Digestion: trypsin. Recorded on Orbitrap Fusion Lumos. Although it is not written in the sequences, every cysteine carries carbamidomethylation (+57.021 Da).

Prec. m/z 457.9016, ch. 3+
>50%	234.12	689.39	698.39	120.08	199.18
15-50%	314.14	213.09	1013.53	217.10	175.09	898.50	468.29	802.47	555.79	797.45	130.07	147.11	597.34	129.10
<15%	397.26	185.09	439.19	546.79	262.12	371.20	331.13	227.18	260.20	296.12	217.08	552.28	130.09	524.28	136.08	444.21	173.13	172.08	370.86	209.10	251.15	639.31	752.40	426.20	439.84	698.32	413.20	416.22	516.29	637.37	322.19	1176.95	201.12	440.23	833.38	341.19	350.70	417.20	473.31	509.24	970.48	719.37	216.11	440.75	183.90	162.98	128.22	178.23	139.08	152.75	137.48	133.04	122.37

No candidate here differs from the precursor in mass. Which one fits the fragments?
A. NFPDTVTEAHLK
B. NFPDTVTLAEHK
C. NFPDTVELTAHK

Final answer: A, NFPDTVTEAHLK. b and y ions matched: 11 for A, 8 for B and 7 for C.

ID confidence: 99%
Peak labels: imm(F) = 120.08, y1-H2O = 129.10, y1-NH3 = 130.09, y1 = 147.11, int. TV-CO = 173.13, int. PD-CO = 185.09, int. TV = 201.12, int. AH = 209.10, int. PD = 213.09, int. DT = 217.08, a2 = 234.12, int. HL = 251.15, y2 = 260.20, b2 = 262.12, int. PDT-H2O = 296.12, int. PDT = 314.14, int. AHL = 322.19, y6-NH3^2 = 341.19, y10^3 = 370.86, y3 = 397.26, int. PDTV = 413.20, int. DTVT = 417.20, int. TEAH = 439.19, y8-H2O^2 = 440.75, y4 = 468.29, y10-H2O^2 = 546.79, y10^2 = 555.79, y5 = 597.34, y6 = 698.39, y7 = 797.45, y8 = 898.50, y9 = 1013.53